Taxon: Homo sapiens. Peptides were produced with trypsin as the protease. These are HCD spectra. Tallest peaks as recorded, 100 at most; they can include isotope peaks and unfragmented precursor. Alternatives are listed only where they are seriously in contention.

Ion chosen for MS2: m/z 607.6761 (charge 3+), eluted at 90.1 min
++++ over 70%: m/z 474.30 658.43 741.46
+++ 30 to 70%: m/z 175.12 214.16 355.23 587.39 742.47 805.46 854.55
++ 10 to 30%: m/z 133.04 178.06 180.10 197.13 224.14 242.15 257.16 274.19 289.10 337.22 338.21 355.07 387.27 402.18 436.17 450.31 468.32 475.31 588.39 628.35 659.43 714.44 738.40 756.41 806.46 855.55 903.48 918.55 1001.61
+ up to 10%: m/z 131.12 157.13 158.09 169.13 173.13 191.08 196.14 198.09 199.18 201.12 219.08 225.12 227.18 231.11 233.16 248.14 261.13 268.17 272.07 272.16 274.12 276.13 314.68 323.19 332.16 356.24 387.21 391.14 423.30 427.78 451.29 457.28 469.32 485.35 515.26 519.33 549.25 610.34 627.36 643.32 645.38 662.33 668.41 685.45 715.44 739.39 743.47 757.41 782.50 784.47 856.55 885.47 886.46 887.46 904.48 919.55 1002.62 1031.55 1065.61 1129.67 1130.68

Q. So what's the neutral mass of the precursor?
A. Take the m/z, subtract 1.00728, multiply what remains by 3, and you get 1820.006 Da.

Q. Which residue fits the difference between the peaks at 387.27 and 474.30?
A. Difference 87.03, in line with serine (S) (residue mass 87.03).

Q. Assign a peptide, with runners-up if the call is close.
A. QLLLC[Carbamidomethyl]QFLM[Oxidation]ALSIVR
Est. probability: 99%

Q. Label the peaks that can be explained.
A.
y7-64 741.46
y6 658.43
y4 474.30
y5 587.39
y7 805.46
y8-64 854.55
y7-64+i 742.47
a2 214.16
y1 175.12
b3 355.23
int C[Carbamidomethyl]Q 289.10
b2 242.15
y6+i 659.43
C(cam) immonium 133.04
b4 468.32
y9-64 1001.61
b6-18 738.40
y7+i 806.46
y8-64+i 855.55
y8 918.55
y4+i 475.31
b6 756.41
b3-17 338.21
y2-17 257.16
int LC[Carbamidomethyl]Q 402.18
y5+i 588.39
y3 387.27
int C[Carbamidomethyl]QF 436.17
b2-18 224.14
b4-18 450.31
y2 274.19
b3-18 337.22
b7 903.48
b5 628.35
b4-17 451.29
y9-64+i 1002.62
b7-18 885.47
int LC[Carbamidomethyl] 274.12
int LL-28 199.18
int M[Oxidation]A-28 191.08
y9 1065.61
b7-17 886.46
int LL 227.18
int LS 201.12
int LLC[Carbamidomethyl]Q 515.26
y10-64 1129.67
b6+i 757.41
int LC[Carbamidomethyl]QF 549.25
int LLC[Carbamidomethyl] 387.21
b3+i 356.24
b7+i 904.48
y8+i 919.55
b5-18 610.34
int LM[Oxidation]A 332.16
int ALS 272.16
int M[Oxidation]A 219.08
y7-64+2i 743.47
y4-17 457.28
y1-17 158.09
b2-17 225.12
int LM[Oxidation] 261.13
int QF-28 248.14
int LS-28 173.13
int QF 276.13
y8-64+2i 856.55
b4+i 469.32
b7-17+i 887.46
y10-64+i 1130.68

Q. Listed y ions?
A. y1, y2, y3, y4, y5, y6, y7, y8 and y9.

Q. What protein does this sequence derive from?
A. Cap-specific mRNA (nucleoside-2'-O-)-methyltransferase 1 (CMTR1, Q8N1G2), residues 382 to 396.